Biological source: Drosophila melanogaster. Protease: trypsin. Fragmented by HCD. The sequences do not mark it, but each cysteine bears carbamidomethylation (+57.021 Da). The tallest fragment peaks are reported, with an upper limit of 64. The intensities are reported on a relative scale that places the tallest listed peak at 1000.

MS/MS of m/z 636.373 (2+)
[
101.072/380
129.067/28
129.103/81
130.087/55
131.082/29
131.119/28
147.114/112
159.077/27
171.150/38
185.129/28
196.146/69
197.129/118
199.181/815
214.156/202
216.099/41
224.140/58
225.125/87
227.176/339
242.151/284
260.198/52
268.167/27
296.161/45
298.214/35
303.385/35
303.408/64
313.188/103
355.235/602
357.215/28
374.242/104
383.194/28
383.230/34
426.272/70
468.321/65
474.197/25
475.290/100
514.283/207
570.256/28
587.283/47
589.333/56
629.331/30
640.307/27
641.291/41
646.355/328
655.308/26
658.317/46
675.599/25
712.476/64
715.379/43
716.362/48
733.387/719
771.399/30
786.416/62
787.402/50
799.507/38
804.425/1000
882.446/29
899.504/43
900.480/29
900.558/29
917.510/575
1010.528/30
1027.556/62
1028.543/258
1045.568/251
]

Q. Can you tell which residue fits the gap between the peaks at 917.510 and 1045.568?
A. A residue mass of 128.059, that of glutamine (Q), matches the observed gap of 128.058.

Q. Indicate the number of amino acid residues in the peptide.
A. Its length is 12 residues.

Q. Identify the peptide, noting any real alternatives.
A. LIQLASGNTNLK - 99%

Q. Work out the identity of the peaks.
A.
| m/z | ion |
|---|---|
| 804.425 | y_8 |
| 199.181 | a_2 |
| 733.387 | y_7 |
| 355.235 | b_3 |
| 917.510 | y_9 |
| 101.072 | immonium Q |
| 227.176 | b_2 |
| 646.355 | y_6 |
| 242.151 | internal IQ |
| 1028.543 | y_10-17 |
| 1045.568 | y_10 |
| 514.283 | y_10-18^2+ |
| 214.156 | internal IQ-28 |
| 147.114 | y_1 |
| 374.242 | y_3 |
| 313.188 | internal QLA |
| 475.290 | y_4 |
| 129.103 | y_1-18 |
| 426.272 | internal IQLA |
| 468.321 | b_4 |
| 786.416 | y_8-18 |
| 1027.556 | y_10-18 |
| 589.333 | y_5 |
| 130.087 | y_1-17 |
| 260.198 | y_2 |
| 787.402 | y_8-17 |
| 716.362 | y_7-17 |
| 899.504 | y_9-18 |
| 715.379 | y_7-18 |
| 216.099 | internal NT |
| 629.331 | y_6-17 |
| 131.082 | internal AS-28 |
| 900.480 | y_9-17 |
| 185.129 | internal LA |
| 357.215 | y_3-17 |
| 159.077 | internal AS |

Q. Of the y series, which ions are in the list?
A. y1, y2, y3, y4, y5, y6, y7, y8, y9 and y10.

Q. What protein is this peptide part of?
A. aldehyde dehydrogenase (NAD(+)) (Q4QPQ0), residues 314 to 325 (other genes whose proteins hold it: 1).

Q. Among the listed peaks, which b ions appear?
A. b2, b3 and b4.

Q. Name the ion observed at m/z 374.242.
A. m/z: 374.242 | Ion: y_3 | Description: the last 3 residues (NLK), charge 1+